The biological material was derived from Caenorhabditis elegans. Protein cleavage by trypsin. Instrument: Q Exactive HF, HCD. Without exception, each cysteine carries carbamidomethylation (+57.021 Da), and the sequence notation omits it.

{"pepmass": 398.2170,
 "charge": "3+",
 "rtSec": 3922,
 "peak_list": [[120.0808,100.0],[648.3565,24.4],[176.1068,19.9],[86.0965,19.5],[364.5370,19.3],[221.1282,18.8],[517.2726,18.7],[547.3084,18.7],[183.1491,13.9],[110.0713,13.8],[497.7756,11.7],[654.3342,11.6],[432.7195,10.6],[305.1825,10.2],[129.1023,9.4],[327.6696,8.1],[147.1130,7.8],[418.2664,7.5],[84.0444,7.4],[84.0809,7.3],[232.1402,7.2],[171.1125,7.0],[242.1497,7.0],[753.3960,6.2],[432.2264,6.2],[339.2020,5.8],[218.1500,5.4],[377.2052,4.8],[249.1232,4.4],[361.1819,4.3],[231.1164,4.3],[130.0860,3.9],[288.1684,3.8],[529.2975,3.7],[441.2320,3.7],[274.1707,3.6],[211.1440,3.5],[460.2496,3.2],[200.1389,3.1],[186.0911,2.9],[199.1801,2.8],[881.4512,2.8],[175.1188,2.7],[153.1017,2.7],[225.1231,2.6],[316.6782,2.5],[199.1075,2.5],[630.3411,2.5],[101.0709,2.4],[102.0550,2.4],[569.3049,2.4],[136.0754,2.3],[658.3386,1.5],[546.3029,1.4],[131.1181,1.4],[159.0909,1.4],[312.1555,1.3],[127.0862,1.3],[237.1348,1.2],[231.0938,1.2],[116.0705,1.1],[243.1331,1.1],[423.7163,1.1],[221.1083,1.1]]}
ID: TPIQVHGVEGR
ID confidence: 90%
PTMs: none; Calculated monoisotopic mass: 1191.6360 Da; Intensity explained: 37%; Backbone bonds with an ion: 10 of 10; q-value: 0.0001; From protein: Oligomycin sensitivity conferral protein (atp-3, Q7JNG1); Residues: 44-54; Protein's organism: Caenorhabditis elegans; Order taken from the database: none
Explained peaks: 84.0444 = imm E-H2O, 86.0965 = imm L/I, 101.0709 = imm Q, 102.0550 = imm E, 110.0713 = imm H, 171.1125 = a2, 175.1188 = y1, 199.1075 = b2, 232.1402 = y2, 327.6696 = y6++, 339.2020 = internal-PIQ, 361.1819 = y3, 364.5370 = y10+++, 377.2052 = y7++, 432.2264 = y8-H2O++, 432.7195 = y8-NH3++, 441.2320 = y8++, 460.2496 = y4, 497.7756 = y9++, 517.2726 = y5, 546.3029 = y10++, 654.3342 = y6, 753.3960 = y7, 881.4512 = y8